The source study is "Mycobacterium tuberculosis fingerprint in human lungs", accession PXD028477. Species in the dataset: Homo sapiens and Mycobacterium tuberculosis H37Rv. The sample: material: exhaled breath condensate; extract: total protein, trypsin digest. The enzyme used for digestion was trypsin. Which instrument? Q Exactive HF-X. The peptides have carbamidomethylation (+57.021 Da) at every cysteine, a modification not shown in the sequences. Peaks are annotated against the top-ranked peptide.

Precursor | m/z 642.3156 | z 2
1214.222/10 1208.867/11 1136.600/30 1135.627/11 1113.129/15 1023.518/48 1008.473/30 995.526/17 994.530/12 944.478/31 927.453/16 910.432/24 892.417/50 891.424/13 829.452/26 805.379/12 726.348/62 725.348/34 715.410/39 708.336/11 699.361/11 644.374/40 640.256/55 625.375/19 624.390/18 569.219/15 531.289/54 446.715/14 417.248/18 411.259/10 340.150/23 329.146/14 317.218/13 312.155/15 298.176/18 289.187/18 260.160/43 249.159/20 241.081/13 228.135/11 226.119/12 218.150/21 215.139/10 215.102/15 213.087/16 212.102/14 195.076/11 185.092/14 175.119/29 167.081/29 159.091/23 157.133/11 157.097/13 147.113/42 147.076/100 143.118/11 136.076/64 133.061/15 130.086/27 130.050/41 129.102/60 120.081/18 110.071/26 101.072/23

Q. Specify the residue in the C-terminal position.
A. The residue is lysine (K).

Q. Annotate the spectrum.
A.
147.113: y(1) +K
218.150: y(2) +A
289.187: y(3) +A
417.248: y(4) +Q
531.289: y(5) +N
644.374: y(6) +L
715.410: y(7) +A
829.452: y(8) +N
944.478: y(9) +D
241.081: b(2) +[-17.0265]-QE
340.150: b(3) +V
569.219: b(5) +DN
640.256: b(6) +A
129.102: y(1)-H2O
130.086: y(1)-NH3
927.453: y(9)-NH3
213.087: a(2)
312.155: a(3)
329.146: internal VDN
101.072: immonium Q

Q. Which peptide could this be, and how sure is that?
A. [-17.0265]-QEVDNALNQAAK (confident)